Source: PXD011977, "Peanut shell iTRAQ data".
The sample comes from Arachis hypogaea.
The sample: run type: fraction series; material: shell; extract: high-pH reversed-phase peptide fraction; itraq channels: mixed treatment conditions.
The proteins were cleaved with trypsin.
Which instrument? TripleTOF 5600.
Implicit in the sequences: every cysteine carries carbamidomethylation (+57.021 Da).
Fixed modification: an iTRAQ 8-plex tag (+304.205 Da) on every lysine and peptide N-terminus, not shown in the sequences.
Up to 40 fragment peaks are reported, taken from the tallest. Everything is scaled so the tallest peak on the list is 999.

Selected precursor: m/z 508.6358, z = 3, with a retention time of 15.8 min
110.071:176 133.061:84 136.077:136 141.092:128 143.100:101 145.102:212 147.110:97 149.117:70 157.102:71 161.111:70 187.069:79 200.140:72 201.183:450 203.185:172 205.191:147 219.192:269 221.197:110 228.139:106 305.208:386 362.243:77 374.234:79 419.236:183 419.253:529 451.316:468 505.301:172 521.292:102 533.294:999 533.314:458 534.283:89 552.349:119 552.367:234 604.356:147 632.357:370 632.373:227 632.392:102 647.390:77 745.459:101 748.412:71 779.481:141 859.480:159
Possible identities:
* NNVLNLTK - firm
PTMs: only the fixed ones | Precursor mass error: -28.6 ppm | Intensity explained: 39% | Observed mass: 1522.886 Da
Fragment annotation: 533.294 (b2); 419.253 (b1); 451.316 (y1); 552.367 (y2); 632.373 (b3); 505.301 (a2); 859.480 (b5); 779.481 (y4); 745.459 (b4)